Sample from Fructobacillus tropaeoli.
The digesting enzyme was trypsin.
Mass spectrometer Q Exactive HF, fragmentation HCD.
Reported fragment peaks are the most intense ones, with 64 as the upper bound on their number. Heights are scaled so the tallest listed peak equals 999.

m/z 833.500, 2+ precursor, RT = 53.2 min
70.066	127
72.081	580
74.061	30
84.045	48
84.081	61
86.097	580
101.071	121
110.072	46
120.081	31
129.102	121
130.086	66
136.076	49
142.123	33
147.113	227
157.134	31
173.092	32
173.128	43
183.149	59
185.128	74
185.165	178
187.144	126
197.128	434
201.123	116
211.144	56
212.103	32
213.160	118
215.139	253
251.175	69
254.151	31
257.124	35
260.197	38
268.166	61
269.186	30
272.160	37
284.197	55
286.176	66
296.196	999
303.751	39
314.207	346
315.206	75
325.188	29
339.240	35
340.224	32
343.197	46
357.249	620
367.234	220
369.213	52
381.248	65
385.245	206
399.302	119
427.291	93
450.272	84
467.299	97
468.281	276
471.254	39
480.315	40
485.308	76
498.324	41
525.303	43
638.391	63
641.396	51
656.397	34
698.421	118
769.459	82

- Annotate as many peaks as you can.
  147.113 → y1
260.197 → y2
357.249 → y3
485.308 → y4
641.396 → y6
698.421 → y7
769.459 → y8
215.139 → b2
314.207 → b3
427.291 → b4
498.324 → b5
656.397 → b7
129.102 → y1-H2O
130.086 → y1-NH3
339.240 → y3-H2O
340.224 → y3-NH3
467.299 → y4-H2O
468.281 → y4-NH3
197.128 → b2-H2O
296.196 → b3-H2O
480.315 → b5-H2O
638.391 → b7-H2O
187.144 → a2
157.134 → internal IA-CO
173.092 → internal AT
173.128 → internal TV-CO
183.149 → internal PL-CO
185.128 → internal IA
185.165 → internal VI-CO
201.123 → internal TV
211.144 → internal PL
213.160 → internal VI
254.151 → internal TGL-H2O
257.124 → internal QAG
268.166 → internal IAT-H2O
272.160 → internal TGL
284.197 → internal VIA
286.176 → internal IAT
325.188 → internal VQP
343.197 → internal IATG
385.245 → internal TVIA
70.066 → immonium P
72.081 → immonium V
74.061 → immonium T
84.045 → immonium Q-NH3
84.081 → immonium K-NH3
86.097 → immonium L/I
101.071 → immonium Q

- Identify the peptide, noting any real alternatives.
  ITVIATGLQAGGVQPLK [99%]

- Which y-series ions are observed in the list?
  y1, y2, y3, y4, y6, y7 and y8.

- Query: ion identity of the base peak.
  What appears at m/z 296.196 is b3-H2O, namely the first 3 residues (ITV), charge 1+ after loss of water.